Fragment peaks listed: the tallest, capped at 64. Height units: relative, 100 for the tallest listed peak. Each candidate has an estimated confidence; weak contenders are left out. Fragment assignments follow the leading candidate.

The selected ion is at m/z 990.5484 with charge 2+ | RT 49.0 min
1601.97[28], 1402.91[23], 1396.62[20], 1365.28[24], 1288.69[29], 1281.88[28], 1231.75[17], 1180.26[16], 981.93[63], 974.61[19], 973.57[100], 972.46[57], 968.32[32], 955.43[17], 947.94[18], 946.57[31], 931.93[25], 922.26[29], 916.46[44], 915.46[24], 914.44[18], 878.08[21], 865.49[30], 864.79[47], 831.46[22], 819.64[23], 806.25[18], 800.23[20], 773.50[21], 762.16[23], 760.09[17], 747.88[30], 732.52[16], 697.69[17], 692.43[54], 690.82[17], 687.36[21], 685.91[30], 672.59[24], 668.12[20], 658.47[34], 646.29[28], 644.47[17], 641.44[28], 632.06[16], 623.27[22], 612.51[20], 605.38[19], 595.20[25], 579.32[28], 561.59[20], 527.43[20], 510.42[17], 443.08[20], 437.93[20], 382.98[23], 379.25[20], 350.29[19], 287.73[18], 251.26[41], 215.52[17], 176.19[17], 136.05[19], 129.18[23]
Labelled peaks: p-18(2+) = 981.93; b7 = 692.43; b2 = 251.26; y18(2+) = 865.49; y19(2+) = 922.26; y13 = 1288.69; b6 = 579.32; y16 = 1601.97; y6 = 687.36; b4 = 379.25; y12 = 1231.75
Suggested sequence: HLGATVIGTVGSAEKAELAR (probable, 90%)
Mods: none
Formula: C85H146N26O28
Monoisotopic mass: 1979.0800 Da
Mass error: +1.1 ppm
Cleavages seen: 7 of 19
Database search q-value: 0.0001
Observed mass: 1979.082 Da
Stretches of unproven order: G3-A4, T5-V6, T9-E14, K15-R20

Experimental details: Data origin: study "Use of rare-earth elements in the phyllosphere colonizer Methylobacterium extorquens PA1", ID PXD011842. Organism: Methylorubrum extorquens PA1. Recorded for this sample: strain: PA1; material: bacterial cells; setting: in planta (Arabidopsis thaliana phyllosphere). The protease here was trypsin. Mass spectrometer: Orbitrap Fusion. Fragmentation method: HCD. Low-resolution MS/MS; allow 0.5 m/z on fragment masses.